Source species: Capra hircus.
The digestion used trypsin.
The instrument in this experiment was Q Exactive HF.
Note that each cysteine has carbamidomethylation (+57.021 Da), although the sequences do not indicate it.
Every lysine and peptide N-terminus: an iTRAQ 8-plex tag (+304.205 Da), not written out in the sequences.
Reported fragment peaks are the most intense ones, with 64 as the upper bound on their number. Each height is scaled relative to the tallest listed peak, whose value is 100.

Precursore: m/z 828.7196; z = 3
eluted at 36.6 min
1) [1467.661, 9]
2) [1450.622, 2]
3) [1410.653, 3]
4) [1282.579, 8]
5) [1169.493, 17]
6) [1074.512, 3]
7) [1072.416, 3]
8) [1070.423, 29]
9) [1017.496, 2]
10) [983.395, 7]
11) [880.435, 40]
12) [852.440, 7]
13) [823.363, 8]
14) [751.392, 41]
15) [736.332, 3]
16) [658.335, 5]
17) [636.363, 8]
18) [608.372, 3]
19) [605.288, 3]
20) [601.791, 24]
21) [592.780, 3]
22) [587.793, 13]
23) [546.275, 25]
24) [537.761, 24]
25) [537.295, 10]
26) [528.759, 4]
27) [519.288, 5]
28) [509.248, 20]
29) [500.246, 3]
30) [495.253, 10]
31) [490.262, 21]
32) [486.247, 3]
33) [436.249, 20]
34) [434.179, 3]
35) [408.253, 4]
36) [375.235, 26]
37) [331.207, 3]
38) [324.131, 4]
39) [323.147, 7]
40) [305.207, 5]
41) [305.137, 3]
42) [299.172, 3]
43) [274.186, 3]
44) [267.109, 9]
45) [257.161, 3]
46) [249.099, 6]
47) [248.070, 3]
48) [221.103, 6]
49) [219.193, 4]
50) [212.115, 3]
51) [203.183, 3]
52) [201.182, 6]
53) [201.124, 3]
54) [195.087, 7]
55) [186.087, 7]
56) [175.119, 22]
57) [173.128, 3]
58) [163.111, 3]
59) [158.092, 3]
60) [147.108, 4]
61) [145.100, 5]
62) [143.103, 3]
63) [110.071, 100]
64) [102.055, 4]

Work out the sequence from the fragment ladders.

The uncharged mass of the precursor at m/z 828.7196 (3+) is 2483.137 Da.

For the y series, read from the C-terminus and start from water plus a proton (19.018):
y1 175.119: +156.101 = R
y2 274.186: +99.067 = V
y3 375.235: +101.049 = T
y4 490.262: +115.027 = D
y5 605.288: +115.026 = D
y6 736.332: +131.044 = M
y7 823.363: +87.031 = S
y8 983.395: +160.032 = C(+57.02)
y9 1070.423: +87.028 = S
y10 1169.493: +99.070 = V
y11 1282.579: +113.086 = L/I
y12 1410.653: +128.074 = Q
y13 1467.661: +57.008 = G
Spacing between the final y ion and MH+: 1016.48 = unidentified residues

b ions in order from the N-terminus, measured from a proton (1.007):
b1 436.249: +435.242 = M with the terminal +304.21
b2 537.295: +101.046 = T
b3 636.363: +99.068 = V
b4 751.392: +115.029 = D
b5 880.435: +129.043 = E
b6 1017.496: +137.061 = H
b7 1074.512: +57.016 = G

The matched peptide reads MTVDEHGQLVSCSMDDTVR and has a calculated mass of 2483.140 Da. Caveat: nothing in these steps tells L from I.

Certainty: very high, 99%
Labelled peaks:
| m/z | ion |
|---|---|
| 102.055 | immonium E |
| 110.071 | immonium H |
| 158.092 | y1-NH3 |
| 173.128 | TV-CO internal |
| 175.119 | y1 |
| 186.087 | GQ internal |
| 195.087 | HG internal |
| 201.124 | TV internal |
| 248.070 | SC internal |
| 249.099 | EH-H2O internal |
| 257.161 | y2-NH3 |
| 267.109 | EH internal |
| 274.186 | y2 |
| 299.172 | GQL internal |
| 323.147 | HGQ internal |
| 324.131 | EHG internal |
| 375.235 | y3 |
| 408.253 | a1 |
| 436.249 | b1 |
| 490.262 | y4 |
| 500.246 | b6-H2O 2+ |
| 509.248 | b6 2+ |
| 519.288 | b2-H2O |
| 528.759 | b7-H2O 2+ |
| 537.295 | b2 |
| 537.761 | b7 2+ |
| 592.780 | b8-H2O 2+ |
| 601.791 | b8 2+ |
| 605.288 | y5 |
| 608.372 | a3 |
| 636.363 | b3 |
| 658.335 | b9 2+ |
| 736.332 | y6 |
| 751.392 | b4 |
| 823.363 | y7 |
| 852.440 | a5 |
| 880.435 | b5 |
| 983.395 | y8 |
| 1017.496 | b6 |
| 1070.423 | y9 |
| 1074.512 | b7 |
| 1169.493 | y10 |
| 1282.579 | y11 |
| 1410.653 | y12 |
| 1450.622 | y13-NH3 |
| 1467.661 | y13 |